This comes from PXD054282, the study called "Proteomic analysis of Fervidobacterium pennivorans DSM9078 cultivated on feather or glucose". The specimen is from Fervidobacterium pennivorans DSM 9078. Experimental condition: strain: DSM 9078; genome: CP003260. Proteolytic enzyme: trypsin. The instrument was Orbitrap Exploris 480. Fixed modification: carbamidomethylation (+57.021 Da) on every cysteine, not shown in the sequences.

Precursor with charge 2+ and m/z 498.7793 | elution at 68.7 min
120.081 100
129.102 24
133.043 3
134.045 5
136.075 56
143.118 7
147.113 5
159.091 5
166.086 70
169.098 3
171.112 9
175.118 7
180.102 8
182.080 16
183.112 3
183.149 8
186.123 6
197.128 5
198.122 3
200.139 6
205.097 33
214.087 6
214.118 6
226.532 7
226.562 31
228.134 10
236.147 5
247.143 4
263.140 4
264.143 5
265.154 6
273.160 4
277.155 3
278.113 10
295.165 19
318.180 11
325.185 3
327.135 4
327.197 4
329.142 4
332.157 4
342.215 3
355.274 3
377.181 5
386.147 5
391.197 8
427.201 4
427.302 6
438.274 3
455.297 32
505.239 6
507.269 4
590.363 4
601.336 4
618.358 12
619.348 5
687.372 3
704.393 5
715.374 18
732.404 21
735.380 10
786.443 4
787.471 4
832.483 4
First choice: KVNIYNVF (0.98)
Precursor mass error: +0.0 ppm
Matched intensity: 57%
Cleavages seen: 5 of 7
From protein: Alcohol dehydrogenase, class IV (Ferpe_1767, H9UE77)
Position in protein: 5-12
Measured neutral mass: 995.544 Da
Fragment assignments:
imm. F	120.081
y1	166.086
imm. Y	136.075
b4	455.297
b6	732.404
b6-NH3	715.374
b5	618.358
YN internal	278.113
NI internal	228.134
NIY internal	391.197
VN-CO internal	186.123
VN internal	214.118
NIYN internal	505.239
y2	265.154
NI-CO internal	200.139
a4	427.302
YNV internal	377.181
a5	590.363
b5-NH3	601.336
y2-H2O	247.143
b3-NH3	325.185
b3	342.215
b4-NH3	438.274
IY internal	277.155